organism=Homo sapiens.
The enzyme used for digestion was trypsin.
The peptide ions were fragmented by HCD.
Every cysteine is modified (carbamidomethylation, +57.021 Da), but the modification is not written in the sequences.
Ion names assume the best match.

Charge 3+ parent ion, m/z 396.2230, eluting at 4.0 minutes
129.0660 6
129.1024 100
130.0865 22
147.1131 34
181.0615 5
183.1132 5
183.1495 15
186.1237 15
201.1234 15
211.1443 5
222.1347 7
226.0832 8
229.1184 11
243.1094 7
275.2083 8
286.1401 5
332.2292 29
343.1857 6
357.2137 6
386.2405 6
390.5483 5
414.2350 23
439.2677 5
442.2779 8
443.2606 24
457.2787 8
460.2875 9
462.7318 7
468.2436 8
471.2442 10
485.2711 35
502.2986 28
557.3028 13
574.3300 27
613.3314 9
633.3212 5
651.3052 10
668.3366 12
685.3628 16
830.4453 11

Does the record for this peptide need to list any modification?
No modification to report.

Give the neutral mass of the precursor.
It comes to 1185.647 Da, via (m/z − 1.00728) × 3.

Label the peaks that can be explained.
129.0660 GA internal; 129.1024 y1-H2O; 130.0865 y1-NH3; 147.1131 y1; 186.1237 GK internal; 201.1234 VE-CO internal; 211.1443 b2-NH3; 222.1347 y4-NH3++; 229.1184 VE internal; 243.1094 QN internal; 275.2083 y2; 286.1401 VEG internal; 332.2292 y3; 343.1857 y6-NH3++; 357.2137 b3; 386.2405 a4; 390.5483 prec-NH3+++; 414.2350 b4; 442.2779 y4-H2O; 443.2606 y4-NH3; 457.2787 a5; 460.2875 y4; 468.2436 b5-NH3; 471.2442 y9-H2O++; 485.2711 b5; 557.3028 y5-NH3; 574.3300 y5; 613.3314 b6; 685.3628 y6-NH3; 830.4453 y8

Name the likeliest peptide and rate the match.
KVEGAQNQGKK
Match confidence: 0.99

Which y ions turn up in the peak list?
y1, y2, y3, y4, y5 and y8.

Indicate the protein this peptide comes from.
Ribosome-binding protein 1 (RRBP1, Q9P2E9), residues 301 to 311.

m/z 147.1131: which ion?
The m/z 147.1131 peak is y1, meaning the last residue (K), charge 1+.

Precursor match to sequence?
Error +0.5 ppm vs. calculated m/z 396.2228.